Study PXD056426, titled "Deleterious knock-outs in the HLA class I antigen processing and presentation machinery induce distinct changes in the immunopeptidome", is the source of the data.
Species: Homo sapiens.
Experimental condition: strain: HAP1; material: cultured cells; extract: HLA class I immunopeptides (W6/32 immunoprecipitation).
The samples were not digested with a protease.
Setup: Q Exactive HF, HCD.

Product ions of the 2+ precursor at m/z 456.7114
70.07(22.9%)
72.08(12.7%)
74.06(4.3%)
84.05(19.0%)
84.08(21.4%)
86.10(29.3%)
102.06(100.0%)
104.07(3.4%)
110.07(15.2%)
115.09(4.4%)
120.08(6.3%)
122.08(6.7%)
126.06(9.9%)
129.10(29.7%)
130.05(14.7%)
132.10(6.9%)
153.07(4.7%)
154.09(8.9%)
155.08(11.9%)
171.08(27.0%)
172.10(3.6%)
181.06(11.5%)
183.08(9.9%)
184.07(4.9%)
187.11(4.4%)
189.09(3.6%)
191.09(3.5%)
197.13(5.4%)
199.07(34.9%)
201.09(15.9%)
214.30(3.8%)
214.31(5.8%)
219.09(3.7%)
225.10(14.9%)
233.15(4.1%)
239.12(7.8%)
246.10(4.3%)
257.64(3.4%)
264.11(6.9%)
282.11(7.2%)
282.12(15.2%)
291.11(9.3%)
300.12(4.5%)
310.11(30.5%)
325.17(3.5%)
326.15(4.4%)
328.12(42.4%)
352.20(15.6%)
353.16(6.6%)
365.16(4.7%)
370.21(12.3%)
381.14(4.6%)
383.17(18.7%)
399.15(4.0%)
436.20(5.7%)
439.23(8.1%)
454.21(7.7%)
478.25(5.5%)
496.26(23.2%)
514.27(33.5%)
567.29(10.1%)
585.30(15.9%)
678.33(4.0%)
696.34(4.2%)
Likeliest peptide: (pyro)-QSEAGSHTI
Assignment confidence: 50%
Not ruled out: (pyro)-QSEAGSHTL, probability 50%
Identified fragments for the first candidate: imm. T 74.06; a1 84.05; imm. L/I 86.10; imm. E 102.06; imm. H 110.07; y1 132.10; a2 171.08; b2-H2O 181.06; internal EA-H2O 183.08; b2 199.07; internal EA 201.09; internal SH 225.10; y2 233.15; internal HT 239.12; y5(2+) 257.64; internal GSH-H2O 264.11; internal GSH 282.12; a3 300.12; b3-H2O 310.11; internal SHT 326.15; b3 328.12; y3-H2O 352.20; internal AGSH 353.16; y3 370.21; b4-H2O 381.14; internal GSHT 383.17; b4 399.15; y4-H2O 439.23; y5-H2O 496.26; y5 514.27; y6-H2O 567.29; y6 585.30; y7-H2O 696.34